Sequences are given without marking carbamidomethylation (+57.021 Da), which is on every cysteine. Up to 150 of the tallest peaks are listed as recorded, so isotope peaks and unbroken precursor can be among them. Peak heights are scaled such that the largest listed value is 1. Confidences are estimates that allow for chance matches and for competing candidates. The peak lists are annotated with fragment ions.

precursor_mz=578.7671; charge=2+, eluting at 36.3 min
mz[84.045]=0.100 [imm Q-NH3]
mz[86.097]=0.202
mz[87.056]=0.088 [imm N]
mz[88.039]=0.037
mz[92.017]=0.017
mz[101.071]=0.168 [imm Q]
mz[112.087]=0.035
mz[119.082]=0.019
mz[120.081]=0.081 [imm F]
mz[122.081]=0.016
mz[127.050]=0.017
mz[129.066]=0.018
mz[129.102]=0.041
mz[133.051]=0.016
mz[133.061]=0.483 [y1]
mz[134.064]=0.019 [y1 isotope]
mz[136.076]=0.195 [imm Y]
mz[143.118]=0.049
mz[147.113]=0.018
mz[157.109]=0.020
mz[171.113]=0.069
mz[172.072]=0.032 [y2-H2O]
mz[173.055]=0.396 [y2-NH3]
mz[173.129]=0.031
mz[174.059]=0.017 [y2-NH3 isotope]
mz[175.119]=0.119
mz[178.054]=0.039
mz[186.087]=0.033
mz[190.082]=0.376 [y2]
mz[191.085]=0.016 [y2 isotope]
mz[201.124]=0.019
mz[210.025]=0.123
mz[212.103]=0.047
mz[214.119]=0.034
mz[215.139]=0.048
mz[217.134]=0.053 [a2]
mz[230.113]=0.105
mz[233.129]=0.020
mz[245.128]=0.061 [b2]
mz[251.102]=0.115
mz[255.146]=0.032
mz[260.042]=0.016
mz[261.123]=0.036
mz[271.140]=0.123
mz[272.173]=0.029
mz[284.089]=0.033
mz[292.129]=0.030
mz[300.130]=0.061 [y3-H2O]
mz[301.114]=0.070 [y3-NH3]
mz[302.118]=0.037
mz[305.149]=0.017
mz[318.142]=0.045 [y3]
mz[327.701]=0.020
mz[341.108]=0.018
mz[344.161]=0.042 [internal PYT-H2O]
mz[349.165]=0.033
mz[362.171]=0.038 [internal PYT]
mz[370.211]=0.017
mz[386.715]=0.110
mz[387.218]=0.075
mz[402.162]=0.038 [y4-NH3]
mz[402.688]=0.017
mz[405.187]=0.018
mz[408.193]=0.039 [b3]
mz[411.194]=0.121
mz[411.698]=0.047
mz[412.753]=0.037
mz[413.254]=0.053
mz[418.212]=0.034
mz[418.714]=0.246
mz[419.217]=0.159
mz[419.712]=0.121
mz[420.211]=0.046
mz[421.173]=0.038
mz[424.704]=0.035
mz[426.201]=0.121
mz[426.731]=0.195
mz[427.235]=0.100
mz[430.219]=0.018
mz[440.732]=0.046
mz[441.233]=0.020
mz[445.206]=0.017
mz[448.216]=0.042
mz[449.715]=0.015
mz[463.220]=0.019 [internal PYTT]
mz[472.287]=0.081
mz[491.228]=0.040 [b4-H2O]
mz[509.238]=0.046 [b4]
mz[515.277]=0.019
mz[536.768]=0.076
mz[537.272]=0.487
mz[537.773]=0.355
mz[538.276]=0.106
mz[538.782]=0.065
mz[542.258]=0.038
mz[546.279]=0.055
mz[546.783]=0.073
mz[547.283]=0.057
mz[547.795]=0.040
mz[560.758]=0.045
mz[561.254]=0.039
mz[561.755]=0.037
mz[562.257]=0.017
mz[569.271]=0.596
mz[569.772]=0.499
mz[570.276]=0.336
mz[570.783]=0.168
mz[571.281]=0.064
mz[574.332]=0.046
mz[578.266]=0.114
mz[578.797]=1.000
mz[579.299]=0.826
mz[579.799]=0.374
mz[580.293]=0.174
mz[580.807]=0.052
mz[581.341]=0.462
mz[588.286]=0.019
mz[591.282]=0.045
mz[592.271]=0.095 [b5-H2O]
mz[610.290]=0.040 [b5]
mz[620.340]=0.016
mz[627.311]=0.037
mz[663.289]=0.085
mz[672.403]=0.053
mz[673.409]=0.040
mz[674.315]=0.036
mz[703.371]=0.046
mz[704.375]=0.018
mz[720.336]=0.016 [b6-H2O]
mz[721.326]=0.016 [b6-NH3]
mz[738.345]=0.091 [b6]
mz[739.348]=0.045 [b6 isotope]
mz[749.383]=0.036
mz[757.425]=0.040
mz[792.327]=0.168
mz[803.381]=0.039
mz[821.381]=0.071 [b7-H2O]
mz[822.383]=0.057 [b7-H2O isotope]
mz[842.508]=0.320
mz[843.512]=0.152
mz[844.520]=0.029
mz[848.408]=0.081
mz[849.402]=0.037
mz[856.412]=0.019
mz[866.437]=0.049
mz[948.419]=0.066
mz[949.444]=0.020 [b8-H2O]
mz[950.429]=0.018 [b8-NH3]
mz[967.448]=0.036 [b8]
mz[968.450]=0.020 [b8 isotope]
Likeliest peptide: FPYTTQTQGN, probability 0.99
Modified residues: none
Formula: C51H73N13O18
Precursor mass error: -0.0 ppm
Intensity explained: 21%
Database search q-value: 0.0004
Protein's organism: Synechocystis sp.
Neutral mass: 1155.520 Da
Specificity: one end was not made by the enzyme

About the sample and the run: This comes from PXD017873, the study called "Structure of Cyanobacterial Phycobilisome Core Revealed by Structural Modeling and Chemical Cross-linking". Biological source: Synechocystis sp. PCC 6803 substr. GT-S. The sample: treatment: BS3 chemical cross-linking. The protease here was trypsin. Mass spectrometer: Q Exactive HF.